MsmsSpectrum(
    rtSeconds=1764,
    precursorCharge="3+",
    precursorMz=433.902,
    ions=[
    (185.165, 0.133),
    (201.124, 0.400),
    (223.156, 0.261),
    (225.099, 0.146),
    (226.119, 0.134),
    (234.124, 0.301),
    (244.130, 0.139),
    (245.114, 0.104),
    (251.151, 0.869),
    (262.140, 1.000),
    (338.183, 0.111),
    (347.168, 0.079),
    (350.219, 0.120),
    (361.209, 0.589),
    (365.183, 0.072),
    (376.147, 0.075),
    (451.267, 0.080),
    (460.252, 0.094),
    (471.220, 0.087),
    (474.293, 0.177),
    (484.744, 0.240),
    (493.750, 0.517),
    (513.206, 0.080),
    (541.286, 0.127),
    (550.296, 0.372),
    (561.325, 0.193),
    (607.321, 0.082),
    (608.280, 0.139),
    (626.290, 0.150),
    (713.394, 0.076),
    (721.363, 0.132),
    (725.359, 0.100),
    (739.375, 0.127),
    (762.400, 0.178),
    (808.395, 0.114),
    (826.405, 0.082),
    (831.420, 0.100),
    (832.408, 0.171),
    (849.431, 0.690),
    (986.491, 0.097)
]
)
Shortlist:
1. TVLHSSNSLVDK (0.99)
Modified residues: none | Calculated monoisotopic mass: 1298.6830 Da | Matched intensity: 83% | Cleavages seen: 8 of 11 | Protein: Polyprenyl synthetase (CT1206, Q8KD49) | Stretches of unproven order: T1-V2, S6-N7, D11-K12
Annotation: {"201.124": "b2", "223.156": "int LH-CO", "225.099": "int HS", "244.130": "y2-H2O", "245.114": "y2-NH3", "251.151": "int LH", "262.140": "y2", "338.183": "int LHS", "350.219": "int VLH", "361.209": "y3", "376.147": "int SSNS", "451.267": "b4", "474.293": "y4", "484.744": "y9-H2O++", "493.750": "y9++", "541.286": "y10-H2O++", "550.296": "y10++", "561.325": "y5", "607.321": "b6-H2O", "721.363": "b7-H2O", "739.375": "b7", "762.400": "y7", "808.395": "b8-H2O", "826.405": "b8", "831.420": "y8-H2O", "832.408": "y8-NH3", "849.431": "y8", "986.491": "y9"}

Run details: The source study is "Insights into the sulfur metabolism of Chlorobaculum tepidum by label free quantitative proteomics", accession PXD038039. The sample material stems from Chlorobaculum tepidum TLS. Recorded for this sample: material: extracellular sulfur globules; time: 40 hours post incubation. The enzyme used for digestion was trypsin. These are HCD spectra.